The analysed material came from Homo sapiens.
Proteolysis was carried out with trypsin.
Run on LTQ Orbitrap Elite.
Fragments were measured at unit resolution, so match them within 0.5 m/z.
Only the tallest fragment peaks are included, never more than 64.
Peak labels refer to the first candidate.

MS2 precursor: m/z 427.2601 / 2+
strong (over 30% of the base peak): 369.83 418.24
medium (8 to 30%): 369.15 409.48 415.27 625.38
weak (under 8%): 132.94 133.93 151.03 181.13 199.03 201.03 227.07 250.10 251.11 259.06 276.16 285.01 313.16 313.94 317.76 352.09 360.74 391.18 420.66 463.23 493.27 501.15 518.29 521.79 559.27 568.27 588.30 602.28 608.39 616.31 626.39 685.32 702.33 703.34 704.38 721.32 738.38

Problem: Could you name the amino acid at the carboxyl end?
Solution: The residue is lysine (K).

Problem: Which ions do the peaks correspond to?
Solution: [(151.03, "y1"), (463.23, "y5"), (625.38, "y6"), (313.16, "y6(2+)"), (369.83, "y7(2+)"), (391.18, "b3"), (559.27, "b5"), (616.31, "b6"), (703.34, "b7"), (721.32, "y7-NH3"), (360.74, "y7-H2O(2+)"), (201.03, "a2"), (588.30, "a6"), (418.24, "precursor-H2O(2+)"), (626.39, "y6 M+1"), (704.38, "b7 M+1")]

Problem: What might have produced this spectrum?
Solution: DLR[Label:13C(6)]PAGSK[Label:2H(4)]
Certainty: 99%

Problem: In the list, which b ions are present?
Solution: b3, b5, b6 and b7.

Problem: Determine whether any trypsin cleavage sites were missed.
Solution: It has none.